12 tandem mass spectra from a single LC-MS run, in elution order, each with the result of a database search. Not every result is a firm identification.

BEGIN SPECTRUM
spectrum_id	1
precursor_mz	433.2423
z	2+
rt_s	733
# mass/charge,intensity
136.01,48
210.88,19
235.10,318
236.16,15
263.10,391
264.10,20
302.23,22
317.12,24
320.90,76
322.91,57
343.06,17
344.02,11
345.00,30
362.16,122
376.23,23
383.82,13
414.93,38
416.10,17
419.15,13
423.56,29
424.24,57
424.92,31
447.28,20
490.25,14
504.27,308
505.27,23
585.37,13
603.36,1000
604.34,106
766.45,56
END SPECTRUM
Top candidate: unidentified

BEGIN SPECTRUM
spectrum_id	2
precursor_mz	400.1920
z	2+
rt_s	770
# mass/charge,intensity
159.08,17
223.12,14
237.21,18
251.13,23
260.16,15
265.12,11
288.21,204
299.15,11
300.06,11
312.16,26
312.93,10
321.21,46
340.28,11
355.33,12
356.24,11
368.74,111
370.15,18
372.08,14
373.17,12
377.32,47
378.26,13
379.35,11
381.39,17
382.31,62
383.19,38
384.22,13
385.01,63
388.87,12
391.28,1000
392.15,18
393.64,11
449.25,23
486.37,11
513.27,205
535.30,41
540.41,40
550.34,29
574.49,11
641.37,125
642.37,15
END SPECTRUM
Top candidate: SATYMAR
How sure: low
Fragment assignments: 377.32 = y3; 540.41 = y4; 641.37 = y5; 321.21 = y5²⁺; 312.16 = y5-H2O²⁺; 391.28 = precursor-H2O²⁺; 378.26 = y3+i; 642.37 = y5+i

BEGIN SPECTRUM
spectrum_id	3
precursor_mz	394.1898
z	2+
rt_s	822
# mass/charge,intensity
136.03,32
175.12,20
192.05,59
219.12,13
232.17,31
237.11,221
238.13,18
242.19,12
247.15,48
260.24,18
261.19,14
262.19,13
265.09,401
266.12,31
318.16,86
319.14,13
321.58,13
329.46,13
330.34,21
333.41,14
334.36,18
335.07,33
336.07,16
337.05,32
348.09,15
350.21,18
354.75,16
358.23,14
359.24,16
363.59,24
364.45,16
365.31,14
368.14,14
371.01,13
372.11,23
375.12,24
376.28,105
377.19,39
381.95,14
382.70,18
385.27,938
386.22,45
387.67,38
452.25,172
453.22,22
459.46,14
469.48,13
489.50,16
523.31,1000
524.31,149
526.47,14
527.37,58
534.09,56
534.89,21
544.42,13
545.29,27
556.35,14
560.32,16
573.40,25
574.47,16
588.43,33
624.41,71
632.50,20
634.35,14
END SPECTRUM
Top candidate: YTAGYGR
How sure: medium
Fragment assignments: 232.17 = y2; 452.25 = y4; 523.31 = y5; 624.41 = y6; 265.09 = b2; 247.15 = b2-H2O; 318.16 = b3-H2O; 375.12 = b4-H2O; 237.11 = a2; 385.27 = precursor-H2O²⁺; 453.22 = y4+i; 524.31 = y5+i

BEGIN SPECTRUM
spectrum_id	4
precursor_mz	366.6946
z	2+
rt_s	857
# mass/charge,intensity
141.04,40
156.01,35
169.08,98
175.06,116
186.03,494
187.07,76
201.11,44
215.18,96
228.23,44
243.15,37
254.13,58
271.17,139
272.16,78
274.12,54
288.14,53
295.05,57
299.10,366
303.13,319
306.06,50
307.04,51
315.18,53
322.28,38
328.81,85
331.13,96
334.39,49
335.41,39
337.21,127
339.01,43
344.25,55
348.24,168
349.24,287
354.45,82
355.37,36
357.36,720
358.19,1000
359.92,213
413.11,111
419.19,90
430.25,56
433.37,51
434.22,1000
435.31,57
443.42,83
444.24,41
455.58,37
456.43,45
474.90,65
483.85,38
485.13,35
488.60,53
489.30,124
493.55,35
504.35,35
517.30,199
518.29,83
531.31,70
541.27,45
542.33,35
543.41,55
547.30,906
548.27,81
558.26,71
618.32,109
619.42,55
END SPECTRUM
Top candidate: no peptide assigned

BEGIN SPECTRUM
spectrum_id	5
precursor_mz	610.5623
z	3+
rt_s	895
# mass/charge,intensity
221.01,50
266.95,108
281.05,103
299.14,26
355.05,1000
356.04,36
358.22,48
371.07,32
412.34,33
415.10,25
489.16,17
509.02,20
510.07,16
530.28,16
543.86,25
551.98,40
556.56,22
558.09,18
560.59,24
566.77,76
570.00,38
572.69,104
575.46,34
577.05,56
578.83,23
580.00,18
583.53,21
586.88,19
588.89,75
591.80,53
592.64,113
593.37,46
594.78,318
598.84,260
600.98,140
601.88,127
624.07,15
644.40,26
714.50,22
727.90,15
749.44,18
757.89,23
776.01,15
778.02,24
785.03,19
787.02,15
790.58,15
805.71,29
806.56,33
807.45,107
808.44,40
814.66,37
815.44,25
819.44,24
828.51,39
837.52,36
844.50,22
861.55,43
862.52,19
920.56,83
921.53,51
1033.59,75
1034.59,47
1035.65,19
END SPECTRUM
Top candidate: unknown

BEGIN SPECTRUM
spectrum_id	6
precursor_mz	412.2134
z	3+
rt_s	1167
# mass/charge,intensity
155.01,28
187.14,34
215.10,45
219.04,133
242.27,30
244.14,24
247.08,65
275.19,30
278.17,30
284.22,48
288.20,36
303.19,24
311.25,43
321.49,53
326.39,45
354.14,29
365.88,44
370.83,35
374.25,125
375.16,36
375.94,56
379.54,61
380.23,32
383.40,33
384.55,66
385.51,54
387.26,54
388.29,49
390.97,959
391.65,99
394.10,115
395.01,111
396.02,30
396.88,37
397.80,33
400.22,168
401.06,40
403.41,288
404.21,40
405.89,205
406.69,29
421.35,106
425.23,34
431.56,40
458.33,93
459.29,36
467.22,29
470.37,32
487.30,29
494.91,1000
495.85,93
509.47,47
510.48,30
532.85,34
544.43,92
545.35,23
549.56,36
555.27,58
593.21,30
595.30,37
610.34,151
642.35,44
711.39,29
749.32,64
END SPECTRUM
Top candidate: M(ox)VFAKPEGPSR
How sure: medium
Fragment assignments: 642.35 = y6; 421.35 = y8²⁺; 494.91 = y9²⁺; 544.43 = y10²⁺; 247.08 = b2; 394.10 = b3; 593.21 = b5; 219.04 = a2

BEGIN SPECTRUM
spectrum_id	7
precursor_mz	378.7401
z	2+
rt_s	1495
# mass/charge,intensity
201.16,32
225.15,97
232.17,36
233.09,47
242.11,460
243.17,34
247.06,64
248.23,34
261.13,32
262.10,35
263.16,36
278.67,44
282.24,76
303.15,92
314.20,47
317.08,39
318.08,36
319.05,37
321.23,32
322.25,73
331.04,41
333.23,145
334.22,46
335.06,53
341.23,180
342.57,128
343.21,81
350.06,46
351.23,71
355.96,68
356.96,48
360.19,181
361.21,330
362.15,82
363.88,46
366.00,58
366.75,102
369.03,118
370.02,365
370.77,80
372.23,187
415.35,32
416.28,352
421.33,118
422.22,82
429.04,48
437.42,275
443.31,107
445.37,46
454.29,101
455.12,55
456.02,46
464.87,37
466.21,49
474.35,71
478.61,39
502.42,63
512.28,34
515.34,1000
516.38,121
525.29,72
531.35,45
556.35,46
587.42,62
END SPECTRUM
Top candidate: LQVLAGR
How sure: fairly high
Fragment assignments: 232.17 = y2; 303.15 = y3; 416.28 = y4; 515.34 = y5; 242.11 = b2; 341.23 = b3; 454.29 = b4; 525.29 = b5; 225.15 = b2-NH3; 370.02 = precursor-H2O²⁺; 516.38 = y5+i

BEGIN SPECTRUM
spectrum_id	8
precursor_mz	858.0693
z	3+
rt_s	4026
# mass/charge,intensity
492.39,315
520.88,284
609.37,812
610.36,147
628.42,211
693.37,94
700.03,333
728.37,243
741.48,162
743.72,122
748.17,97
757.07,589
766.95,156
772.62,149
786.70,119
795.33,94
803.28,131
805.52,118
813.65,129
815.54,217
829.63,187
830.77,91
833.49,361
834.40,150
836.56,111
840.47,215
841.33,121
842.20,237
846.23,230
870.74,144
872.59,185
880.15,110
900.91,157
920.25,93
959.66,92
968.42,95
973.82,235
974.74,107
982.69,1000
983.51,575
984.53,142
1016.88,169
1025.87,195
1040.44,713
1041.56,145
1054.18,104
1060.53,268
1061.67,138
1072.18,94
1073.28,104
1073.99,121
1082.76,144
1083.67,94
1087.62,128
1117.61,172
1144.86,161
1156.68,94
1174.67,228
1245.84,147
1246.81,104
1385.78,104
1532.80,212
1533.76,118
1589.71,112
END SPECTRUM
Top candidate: unknown

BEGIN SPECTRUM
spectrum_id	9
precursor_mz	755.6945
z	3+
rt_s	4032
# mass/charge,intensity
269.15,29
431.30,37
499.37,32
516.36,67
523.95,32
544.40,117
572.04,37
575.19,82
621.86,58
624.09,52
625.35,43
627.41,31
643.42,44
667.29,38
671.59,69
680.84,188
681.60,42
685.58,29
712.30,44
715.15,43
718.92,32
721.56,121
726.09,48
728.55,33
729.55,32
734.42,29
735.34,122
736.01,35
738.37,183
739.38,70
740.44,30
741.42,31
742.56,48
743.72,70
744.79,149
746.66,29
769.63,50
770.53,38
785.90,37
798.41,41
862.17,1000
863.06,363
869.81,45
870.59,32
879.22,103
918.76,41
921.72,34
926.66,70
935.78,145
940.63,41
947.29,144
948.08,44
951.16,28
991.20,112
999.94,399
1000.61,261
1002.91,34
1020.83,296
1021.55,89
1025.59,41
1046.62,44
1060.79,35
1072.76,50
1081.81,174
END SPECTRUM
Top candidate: no peptide assigned

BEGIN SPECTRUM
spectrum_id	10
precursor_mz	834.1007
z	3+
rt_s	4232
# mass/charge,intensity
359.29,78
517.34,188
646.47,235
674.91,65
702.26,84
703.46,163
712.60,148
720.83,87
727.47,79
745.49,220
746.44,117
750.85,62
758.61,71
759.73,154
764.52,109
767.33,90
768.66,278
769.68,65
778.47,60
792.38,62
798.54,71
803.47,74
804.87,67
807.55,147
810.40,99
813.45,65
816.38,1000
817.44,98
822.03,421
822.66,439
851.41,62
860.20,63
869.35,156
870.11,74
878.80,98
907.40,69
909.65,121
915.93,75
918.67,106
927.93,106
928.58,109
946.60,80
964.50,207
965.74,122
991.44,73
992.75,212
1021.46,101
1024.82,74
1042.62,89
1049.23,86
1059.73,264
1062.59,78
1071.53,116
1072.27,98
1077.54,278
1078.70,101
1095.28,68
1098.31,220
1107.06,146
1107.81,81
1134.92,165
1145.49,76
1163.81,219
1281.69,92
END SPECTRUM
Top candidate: unassigned

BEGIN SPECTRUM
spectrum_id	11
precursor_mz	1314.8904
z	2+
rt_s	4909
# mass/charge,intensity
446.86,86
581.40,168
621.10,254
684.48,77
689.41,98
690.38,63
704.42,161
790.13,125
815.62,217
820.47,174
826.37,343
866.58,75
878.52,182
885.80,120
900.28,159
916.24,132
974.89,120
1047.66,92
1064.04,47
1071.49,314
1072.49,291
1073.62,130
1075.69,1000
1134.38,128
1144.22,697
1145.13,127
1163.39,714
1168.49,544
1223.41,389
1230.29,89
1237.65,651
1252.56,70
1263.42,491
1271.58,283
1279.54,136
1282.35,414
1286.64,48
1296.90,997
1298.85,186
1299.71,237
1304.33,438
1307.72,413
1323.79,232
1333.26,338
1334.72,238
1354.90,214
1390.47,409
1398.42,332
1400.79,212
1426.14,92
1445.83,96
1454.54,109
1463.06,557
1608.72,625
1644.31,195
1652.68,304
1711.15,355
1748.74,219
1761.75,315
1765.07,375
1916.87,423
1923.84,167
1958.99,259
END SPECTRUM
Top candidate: unassigned

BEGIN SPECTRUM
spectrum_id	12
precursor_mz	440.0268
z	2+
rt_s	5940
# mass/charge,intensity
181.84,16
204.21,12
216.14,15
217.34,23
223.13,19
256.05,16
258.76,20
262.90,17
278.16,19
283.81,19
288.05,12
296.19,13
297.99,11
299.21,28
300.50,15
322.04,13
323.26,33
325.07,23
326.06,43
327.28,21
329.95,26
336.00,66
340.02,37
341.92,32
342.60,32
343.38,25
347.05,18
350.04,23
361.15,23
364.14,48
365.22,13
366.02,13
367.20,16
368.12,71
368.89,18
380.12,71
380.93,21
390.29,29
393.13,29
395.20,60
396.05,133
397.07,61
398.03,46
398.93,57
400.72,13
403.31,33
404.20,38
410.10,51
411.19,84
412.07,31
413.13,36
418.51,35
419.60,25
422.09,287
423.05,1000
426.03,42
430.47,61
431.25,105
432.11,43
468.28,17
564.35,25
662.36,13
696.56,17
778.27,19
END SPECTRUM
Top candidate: no confident match

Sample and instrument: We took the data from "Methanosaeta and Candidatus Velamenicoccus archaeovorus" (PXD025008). Metaproteomics of a methanogenic limonene-degrading enrichment culture containing Methanosaeta and the Omnitrophica (OP3) epibiont Candidatus Velamenicoccus archaeovorus, to study its predatory metabolism. Two replicate cultures were split by differential centrifugation into three cell fractions (10kS cells, 100S aggregates, 100S cells), each separated by SDS-PAGE into 10 gel slices. Recorded for this sample: run type: fraction series; organism: Methanosaeta and Candidatus Velamenicoccus archaeovorus (enrichment culture); material: cells; medium: methanogenic medium with limonene as carbon source; extract: 10 000 S pellet (10kS cells); fraction: gel slice 01. The enzyme used for digestion was trypsin. Note that the data were acquired on LTQ Orbitrap Velos with CID fragmentation. Fragments were measured at unit resolution, so match them within 0.5 m/z.